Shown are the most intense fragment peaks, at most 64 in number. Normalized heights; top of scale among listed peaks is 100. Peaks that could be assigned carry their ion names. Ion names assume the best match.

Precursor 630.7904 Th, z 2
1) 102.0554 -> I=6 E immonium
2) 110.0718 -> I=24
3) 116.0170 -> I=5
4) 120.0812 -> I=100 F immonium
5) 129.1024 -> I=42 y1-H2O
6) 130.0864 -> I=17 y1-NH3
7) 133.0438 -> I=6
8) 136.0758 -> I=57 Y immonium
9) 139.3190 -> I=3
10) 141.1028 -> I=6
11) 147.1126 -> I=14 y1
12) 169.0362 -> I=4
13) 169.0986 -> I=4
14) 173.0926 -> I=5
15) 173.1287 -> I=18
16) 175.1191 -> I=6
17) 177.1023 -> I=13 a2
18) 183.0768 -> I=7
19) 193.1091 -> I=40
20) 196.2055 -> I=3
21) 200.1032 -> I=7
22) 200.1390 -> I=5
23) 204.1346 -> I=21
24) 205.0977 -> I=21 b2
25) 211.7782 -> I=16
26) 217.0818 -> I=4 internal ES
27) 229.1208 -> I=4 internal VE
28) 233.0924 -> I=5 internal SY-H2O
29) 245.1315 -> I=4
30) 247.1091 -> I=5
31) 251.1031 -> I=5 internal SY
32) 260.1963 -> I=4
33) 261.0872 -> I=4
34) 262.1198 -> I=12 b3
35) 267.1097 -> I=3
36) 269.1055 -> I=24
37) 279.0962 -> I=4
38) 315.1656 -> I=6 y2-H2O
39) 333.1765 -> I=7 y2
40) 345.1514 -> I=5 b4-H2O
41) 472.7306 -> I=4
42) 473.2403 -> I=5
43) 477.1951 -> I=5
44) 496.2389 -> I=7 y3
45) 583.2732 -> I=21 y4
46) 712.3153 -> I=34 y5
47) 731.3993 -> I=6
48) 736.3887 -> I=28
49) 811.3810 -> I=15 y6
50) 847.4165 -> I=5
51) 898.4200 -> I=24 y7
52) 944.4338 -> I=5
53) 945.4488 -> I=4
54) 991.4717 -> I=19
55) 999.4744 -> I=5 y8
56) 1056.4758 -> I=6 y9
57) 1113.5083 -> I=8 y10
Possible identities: {"FGGTSVESYE(cam)K": 0.75}

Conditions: Organism: Clostridioides difficile 630. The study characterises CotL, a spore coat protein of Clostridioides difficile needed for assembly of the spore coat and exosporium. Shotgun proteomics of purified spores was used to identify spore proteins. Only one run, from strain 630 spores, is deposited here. The sample: strain: 630; material: spores; extract: total spore proteins, urea 8 M. Proteins were proteolysed with trypsin. Fragmentation by HCD; spectra measured on Q Exactive HF.